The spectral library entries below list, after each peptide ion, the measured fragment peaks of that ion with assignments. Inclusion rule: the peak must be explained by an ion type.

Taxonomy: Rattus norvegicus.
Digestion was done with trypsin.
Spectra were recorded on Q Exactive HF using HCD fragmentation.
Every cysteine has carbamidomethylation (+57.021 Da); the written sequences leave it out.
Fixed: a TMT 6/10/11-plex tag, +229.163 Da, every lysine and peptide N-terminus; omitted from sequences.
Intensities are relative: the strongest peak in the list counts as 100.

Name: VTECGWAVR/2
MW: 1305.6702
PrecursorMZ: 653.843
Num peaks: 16
112.09 5 Imm-R-NH3
158.09 7 y(1)-NH3
159.09 14 Imm-W
175.12 61 y(1)
230.17 100 whole tag
257.16 7 y(2)-NH3
301.24 26 a(1)
328.20 5 y(3)-NH3
329.24 34 b(1)
559.33 12 b(3)
748.36 9 y(6)
776.38 16 b(5)
877.41 5 y(7)
962.46 10 b(6)
978.45 28 y(8)
1033.50 22 b(7)
P(correct): 99%

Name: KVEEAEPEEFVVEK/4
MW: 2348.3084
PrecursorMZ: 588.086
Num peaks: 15
102.06 23 Imm-E
120.08 75 Imm-F
230.17 32 whole tag
356.15 18 internal EPE
376.28 77 y(1)
487.31 7 y(2)-H2O
505.32 66 y(2)
508.31 6 b(5)++
572.83 48 b(6)++
604.39 74 y(3)
685.88 33 b(8)++
703.46 12 y(4)
750.40 100 b(9)++
823.94 32 b(10)++
1144.67 15 b(6)
P(correct): 99%

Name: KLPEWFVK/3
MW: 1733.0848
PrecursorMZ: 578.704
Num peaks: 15
102.06 21 Imm-E
120.08 35 Imm-F
159.09 50 Imm-W
230.17 66 whole tag
294.22 15 b(1)++
350.76 28 b(2)++
376.28 100 y(1)
463.81 39 b(4)++
475.35 30 y(2)
556.85 16 b(5)++
587.43 13 b(1)
622.41 28 y(3)
630.38 20 b(6)++
808.50 21 y(4)
1034.60 23 y(6)
P(correct): 99%

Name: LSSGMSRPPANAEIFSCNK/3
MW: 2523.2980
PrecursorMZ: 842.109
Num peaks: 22
120.08 22 Imm-F
230.17 100 whole tag
315.26 16 a(1)
343.26 46 b(1)
376.28 53 y(1)
430.29 11 b(2)
474.76 23 b(7)++
490.32 12 y(2)
650.35 11 y(3)
737.39 26 y(4)
764.40 23 b(13)++
820.93 16 b(14)++
836.09 31 precursor-H2O+++
836.43 60 precursor-NH3+++
884.45 26 y(5)
885.46 11 b(15)-H2O++
894.48 21 b(15)++
931.50 20 b(7)-NH3
997.54 17 y(6)
1018.02 23 b(17)++
1091.53 33 y(18)++
1576.80 14 y(12)
P(correct): 99%